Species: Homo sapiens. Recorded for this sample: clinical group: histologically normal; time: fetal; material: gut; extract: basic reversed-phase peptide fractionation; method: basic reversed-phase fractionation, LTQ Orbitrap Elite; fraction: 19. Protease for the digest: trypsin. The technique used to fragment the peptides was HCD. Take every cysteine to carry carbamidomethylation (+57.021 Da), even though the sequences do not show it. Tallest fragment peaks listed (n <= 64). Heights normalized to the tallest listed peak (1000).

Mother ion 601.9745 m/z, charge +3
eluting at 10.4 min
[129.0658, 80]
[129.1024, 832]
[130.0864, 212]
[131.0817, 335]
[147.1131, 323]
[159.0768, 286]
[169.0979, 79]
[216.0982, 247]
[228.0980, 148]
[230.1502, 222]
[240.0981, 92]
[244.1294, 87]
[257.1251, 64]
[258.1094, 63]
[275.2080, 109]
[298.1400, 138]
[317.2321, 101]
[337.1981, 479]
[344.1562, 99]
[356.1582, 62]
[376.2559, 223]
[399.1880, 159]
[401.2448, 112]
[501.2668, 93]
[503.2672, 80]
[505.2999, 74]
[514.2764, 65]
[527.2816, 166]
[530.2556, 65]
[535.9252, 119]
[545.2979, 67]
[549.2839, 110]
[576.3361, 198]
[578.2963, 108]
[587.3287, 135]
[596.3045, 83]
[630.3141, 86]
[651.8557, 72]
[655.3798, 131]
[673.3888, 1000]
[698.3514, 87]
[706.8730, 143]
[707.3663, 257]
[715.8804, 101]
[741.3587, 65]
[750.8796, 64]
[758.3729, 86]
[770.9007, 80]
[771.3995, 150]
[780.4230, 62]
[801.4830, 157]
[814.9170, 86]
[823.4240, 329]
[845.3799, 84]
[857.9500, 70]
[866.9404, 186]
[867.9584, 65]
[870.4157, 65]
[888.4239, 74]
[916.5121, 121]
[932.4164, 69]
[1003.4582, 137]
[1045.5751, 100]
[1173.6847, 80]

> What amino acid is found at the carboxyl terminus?
K, lysine.

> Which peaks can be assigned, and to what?
147.1131  y1 +K
275.2080  y2 +K
376.2559  y3 +T
505.2999  y4 +E
576.3361  y5 +A
673.3888  y6 +P
337.1981  y6++
801.4830  y7 +K
401.2448  y7++
916.5121  y8 +D
587.3287  y10++ +KE
651.8557  y11++ +E
715.8804  y12++ +Q
823.4240  y14++ +SQ
549.2839  y14+++
866.9404  y15++ +S
578.2963  y15+++
159.0768  b2 +AS
129.1024  y1-H2O
130.0864  y1-NH3
655.3798  y6-H2O
514.2764  y9-H2O++
706.8730  y12-H2O++
707.3663  y12-NH3++
770.9007  y13-H2O++
771.3995  y13-NH3++
814.9170  y14-NH3++
228.0980  b3-H2O
356.1582  b4-H2O
741.3587  b7-H2O
131.0817  a2
596.3045  parent-NH3+++
169.0979  internal PA
216.0982  internal SQ
230.1502  internal TK
240.0981  internal QE-H2O
244.1294  internal DK
257.1251  internal QQ
258.1094  internal QE
298.1400  internal PAE
344.1562  internal SQQ
399.1880  internal PAET
501.2668  internal KEDK
527.2816  internal PAETK

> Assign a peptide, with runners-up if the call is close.
ASSQQEKEDKPAETKK
Posterior probability: 99%